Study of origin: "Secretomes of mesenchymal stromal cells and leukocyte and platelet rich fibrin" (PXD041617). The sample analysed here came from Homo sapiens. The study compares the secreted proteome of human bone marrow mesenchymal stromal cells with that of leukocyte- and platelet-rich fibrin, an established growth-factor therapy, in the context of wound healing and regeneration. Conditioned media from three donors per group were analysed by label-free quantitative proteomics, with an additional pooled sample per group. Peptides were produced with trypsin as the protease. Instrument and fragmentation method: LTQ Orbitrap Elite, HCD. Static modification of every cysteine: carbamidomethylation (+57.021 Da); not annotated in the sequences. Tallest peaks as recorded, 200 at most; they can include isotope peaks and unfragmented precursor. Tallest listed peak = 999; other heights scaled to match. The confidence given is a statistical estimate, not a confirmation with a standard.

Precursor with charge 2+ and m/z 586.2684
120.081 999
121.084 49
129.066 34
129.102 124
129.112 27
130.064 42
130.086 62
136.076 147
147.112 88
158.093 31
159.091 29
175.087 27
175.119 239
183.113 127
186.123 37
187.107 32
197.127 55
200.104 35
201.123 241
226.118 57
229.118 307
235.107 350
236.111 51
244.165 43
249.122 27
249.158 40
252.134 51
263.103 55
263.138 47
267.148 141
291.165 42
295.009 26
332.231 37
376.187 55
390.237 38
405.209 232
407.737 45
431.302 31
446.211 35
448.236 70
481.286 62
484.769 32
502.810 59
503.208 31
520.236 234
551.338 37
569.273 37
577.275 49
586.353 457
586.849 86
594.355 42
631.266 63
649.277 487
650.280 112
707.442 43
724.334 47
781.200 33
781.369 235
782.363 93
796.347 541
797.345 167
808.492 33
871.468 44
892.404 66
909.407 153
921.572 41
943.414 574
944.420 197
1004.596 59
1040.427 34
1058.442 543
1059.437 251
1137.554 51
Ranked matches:
- IDFFEDTER (0.99)
Elemental formula: C52H74N12O19 | Monoisotopic mass: 1170.5193 Da | Precursor error: +2.5 ppm | Matched intensity: 64% | Cleavages seen: 7 of 8 | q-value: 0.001 | Protein match: Histidine-rich glycoprotein (HRG, P04196) | Position in protein: 145-153 | Organism: Homo sapiens | Specificity: one end was not made by the enzyme | Order not fixed by the main ion series: T7-E8
Peaks accounted for:
| m/z | ion |
|---|---|
| 175.119 | y1 |
| 405.209 | y3 |
| 520.236 | y4 |
| 649.277 | y5 |
| 796.347 | y6 |
| 943.414 | y7 |
| 1058.442 | y8 |
| 229.118 | b2 |
| 376.187 | b3 |
| 158.093 | y1-NH3 |
| 503.208 | y4-NH3 |
| 631.266 | y5-H2O |
| 1040.427 | y8-H2O |
| 201.123 | a2 |
| 235.107 | internal-DF-CO |
| 263.103 | internal-DF |
| 120.081 | Imm-F |
| 129.112 | Imm-R |
| 121.084 | Imm-F M+1 |
| 236.111 | internal-DF-CO M+1 |
| 650.280 | y5 M+1 |
| 797.345 | y6 M+1 |
| 944.420 | y7 M+1 |
| 1059.437 | y8 M+1 |